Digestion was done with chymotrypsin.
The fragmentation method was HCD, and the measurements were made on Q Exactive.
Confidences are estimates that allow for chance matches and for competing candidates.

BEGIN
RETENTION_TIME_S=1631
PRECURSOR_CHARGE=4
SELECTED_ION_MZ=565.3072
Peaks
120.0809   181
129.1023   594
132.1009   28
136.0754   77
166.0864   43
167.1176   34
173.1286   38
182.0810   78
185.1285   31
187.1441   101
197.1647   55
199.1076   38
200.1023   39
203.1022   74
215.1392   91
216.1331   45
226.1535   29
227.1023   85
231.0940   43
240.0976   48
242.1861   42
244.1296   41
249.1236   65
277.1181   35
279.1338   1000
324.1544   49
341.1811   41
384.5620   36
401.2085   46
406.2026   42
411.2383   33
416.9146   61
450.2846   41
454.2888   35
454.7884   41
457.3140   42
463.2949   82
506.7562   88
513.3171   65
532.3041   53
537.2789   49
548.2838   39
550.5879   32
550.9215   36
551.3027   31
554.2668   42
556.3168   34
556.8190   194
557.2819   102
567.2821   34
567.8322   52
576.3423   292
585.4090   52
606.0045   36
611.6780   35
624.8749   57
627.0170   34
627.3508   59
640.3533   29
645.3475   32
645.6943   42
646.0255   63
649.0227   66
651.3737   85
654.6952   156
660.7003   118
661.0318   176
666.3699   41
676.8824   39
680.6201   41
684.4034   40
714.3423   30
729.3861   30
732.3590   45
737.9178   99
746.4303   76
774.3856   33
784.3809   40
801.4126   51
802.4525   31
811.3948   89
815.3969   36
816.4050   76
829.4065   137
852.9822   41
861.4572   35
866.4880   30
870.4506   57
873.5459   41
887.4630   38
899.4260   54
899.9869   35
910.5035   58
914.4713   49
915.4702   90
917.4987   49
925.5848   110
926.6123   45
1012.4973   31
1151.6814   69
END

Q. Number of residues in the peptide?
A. A total of 19 residues.

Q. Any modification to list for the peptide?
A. No, none to report.

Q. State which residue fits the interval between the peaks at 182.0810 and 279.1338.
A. gap=97.0528; residue=proline (P); residue mass=97.0528

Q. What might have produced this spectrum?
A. KISKKPKDPEPPEKEFTPY
Probability correct: 99%

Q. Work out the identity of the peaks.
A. y1 at 182.0810, y2 at 279.1338, y6 at 784.3809, y9++ at 554.2668, b2 at 242.1861, b4 at 457.3140, b5 at 585.4090, b8 at 925.5848, b8++ at 463.2949, b10 at 1151.6814, b10++ at 576.3423, b10+++ at 384.5620, b11++ at 624.8749, b11+++ at 416.9146, b13++ at 737.9178, b15++ at 866.4880, b16+++ at 627.0170, b17+++ at 660.7003, b8-H2O++ at 454.2888, b10-NH3++ at 567.8322, PEP internal at 324.1544, PKD internal at 341.1811, PEKEFT internal at 732.3590, imm F at 120.0809, imm Y at 136.0754, b16+++ 13C at 627.3508, b17+++ 13C at 661.0318

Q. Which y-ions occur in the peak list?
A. y1, y2, y6 and y9.

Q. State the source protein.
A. Exosome complex component 10 (EXOSC10, Q01780), residues 800 to 818.

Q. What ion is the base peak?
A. The annotation at m/z 279.1338 is y2, which stands for the last 2 residues (PY), charge 1+.